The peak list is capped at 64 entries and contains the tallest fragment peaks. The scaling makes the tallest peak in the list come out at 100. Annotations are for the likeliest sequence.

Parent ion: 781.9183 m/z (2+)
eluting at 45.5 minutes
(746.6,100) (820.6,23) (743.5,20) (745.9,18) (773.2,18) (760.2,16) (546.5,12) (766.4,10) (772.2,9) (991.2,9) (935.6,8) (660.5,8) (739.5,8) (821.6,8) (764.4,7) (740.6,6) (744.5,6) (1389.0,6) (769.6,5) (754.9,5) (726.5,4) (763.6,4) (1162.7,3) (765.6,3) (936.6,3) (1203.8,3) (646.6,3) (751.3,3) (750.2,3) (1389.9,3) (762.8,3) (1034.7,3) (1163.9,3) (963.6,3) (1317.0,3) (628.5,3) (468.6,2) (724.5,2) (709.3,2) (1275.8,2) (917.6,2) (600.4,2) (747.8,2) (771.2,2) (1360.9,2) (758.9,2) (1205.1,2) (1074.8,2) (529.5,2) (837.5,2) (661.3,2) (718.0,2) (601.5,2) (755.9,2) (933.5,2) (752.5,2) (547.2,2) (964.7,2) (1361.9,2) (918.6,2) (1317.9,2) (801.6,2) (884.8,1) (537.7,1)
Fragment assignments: [(529.5, "y4+"), (763.6, "y6+ +YA"), (820.6, "y7+ +G"), (935.6, "y8+ +D"), (546.5, "y9++ +R"), (628.5, "b5+"), (743.5, "b6+ +D"), (963.6, "b8+ +GY"), (1034.7, "b9+ +A"), (1162.7, "b10+ +Q"), (1275.8, "b11+ +I"), (1389.0, "b12+ +L"), (746.6, "y6-NH3+"), (917.6, "y8-H2O+"), (1203.8, "y10-NH3+"), (726.5, "b6-NH3+"), (1360.9, "a12+"), (773.2, "prec-H2O++"), (744.5, "b6+ iso1"), (821.6, "y7+ iso1"), (936.6, "y8+ iso1"), (964.7, "b8+ iso1"), (1163.9, "b10+ iso1"), (1389.9, "b12+ iso1")]
Proposed peptide: [Carbamidomethyl]-ATIERDGYAQILR
Confidence: 75%
Close rivals: ATIE[Carbamidomethyl]RDGYAQILR (confidence 10%)
Positional isomers that this scan does not fully resolve.
Measured neutral mass: 1561.822 Da

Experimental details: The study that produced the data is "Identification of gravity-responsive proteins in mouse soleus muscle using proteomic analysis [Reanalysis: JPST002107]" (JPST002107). Sample origin: Mus musculus. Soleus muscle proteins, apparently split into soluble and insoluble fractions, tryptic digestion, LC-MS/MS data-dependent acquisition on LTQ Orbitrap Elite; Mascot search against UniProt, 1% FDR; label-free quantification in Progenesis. Digested with trypsin. Fragmentation by CID; spectra measured on LTQ Orbitrap Elite. The fragment scans are low resolution (about ±0.5 m/z).